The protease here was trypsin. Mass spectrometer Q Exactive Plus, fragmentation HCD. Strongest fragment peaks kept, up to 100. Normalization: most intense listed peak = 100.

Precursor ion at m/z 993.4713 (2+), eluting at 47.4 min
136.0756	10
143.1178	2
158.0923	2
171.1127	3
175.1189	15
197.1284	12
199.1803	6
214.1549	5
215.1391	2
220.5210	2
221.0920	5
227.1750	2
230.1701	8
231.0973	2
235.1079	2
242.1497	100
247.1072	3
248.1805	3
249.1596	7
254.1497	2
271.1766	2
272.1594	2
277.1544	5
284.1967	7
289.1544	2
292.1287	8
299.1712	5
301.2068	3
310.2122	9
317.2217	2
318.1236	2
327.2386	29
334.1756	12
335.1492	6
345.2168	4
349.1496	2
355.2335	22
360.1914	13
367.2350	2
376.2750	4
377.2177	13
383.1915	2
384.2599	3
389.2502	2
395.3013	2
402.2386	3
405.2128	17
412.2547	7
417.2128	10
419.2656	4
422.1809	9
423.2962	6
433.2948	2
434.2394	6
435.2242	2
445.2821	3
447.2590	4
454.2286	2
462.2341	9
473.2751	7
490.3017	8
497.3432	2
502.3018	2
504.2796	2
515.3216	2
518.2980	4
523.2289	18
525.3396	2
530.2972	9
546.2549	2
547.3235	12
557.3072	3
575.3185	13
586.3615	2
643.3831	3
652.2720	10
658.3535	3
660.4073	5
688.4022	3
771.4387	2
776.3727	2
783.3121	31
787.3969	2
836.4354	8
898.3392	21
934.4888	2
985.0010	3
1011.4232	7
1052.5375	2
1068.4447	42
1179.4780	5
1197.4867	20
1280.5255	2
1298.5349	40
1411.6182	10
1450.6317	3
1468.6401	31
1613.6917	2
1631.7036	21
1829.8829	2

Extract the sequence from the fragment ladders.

The uncharged mass of the precursor at m/z 993.4713 (2+) is 1984.928 Da.

y ladder from the C-terminus, baseline water + proton = 19.018:
y1 175.1189: +156.1011 = R
y2 335.1492: +160.0303 = C(+57.02)
y3 422.1809: +87.0317 = S
y4 523.2289: +101.0480 = T
y5 652.2720: +129.0431 = E
y6 783.3121: +131.0401 = M
y7 898.3392: +115.0271 = D
y8 1011.4232: +113.0840 = L/I
y9 1068.4447: +57.0215 = G
y10 1197.4867: +129.0420 = E
y11 1298.5349: +101.0482 = T
y12 1411.6182: +113.0833 = L/I
y13 1468.6401: +57.0219 = G
y14 1631.7036: +163.0635 = Y
Going from the last y ion to the whole peptide (MH+): 354.23 = an unresolved gap

Beginning at a proton (1.007), read the b ions from the N-terminus:
b 242.1497: +241.1424 = a gap that fits L/I + Q (order open)
b 355.2335: +113.0838 = L/I
b 518.2980: +163.0645 = Y
b 575.3185: +57.0205 = G
b 688.4022: +113.0837 = L/I

Partial sequence: [gap 241.1424]LYGLTEGLDMETSC[Carbamidomethyl]R. Each L may be isoleucine.

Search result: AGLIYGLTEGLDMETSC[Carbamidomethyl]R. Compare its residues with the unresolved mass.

241.1424: AGL, 241.143 by calculation
Whole peptide: calculated 1984.923 Da, measured 1984.928.

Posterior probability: 99%
Matched peaks: imm(Y) = 136.0756; int GL-CO = 143.1178; y1-NH3 = 158.0923; int GL = 171.1127; y1 = 175.1189; int LT-H2O = 197.1284; int LI-CO = 199.1803; a3 = 214.1549; int LT = 215.1391; int YG = 221.0920; int LI = 227.1750; int TE = 231.0973; b3 = 242.1497; int IY-CO = 249.1596; int GLT-H2O = 254.1497; int GLT = 272.1594; int IY = 277.1544; int GLI = 284.1967; y2-NH3 = 318.1236; a4 = 327.2386; int IYG = 334.1756; y2 = 335.1492; b4 = 355.2335; y3 = 422.1809; int YGLT = 435.2242; int GLIY = 447.2590; a5 = 490.3017; b5 = 518.2980; y4 = 523.2289; a6 = 547.3235; b6-H2O = 557.3072; b6 = 575.3185; y5 = 652.2720; a7 = 660.4073; b7 = 688.4022; b8-H2O = 771.4387; y6 = 783.3121; y7 = 898.3392; y8 = 1011.4232; y9 = 1068.4447; y10-H2O = 1179.4780; y10 = 1197.4867; y11-H2O = 1280.5255; y11 = 1298.5349; y12 = 1411.6182; y13-H2O = 1450.6317; y13 = 1468.6401; y14-H2O = 1613.6917; y14 = 1631.7036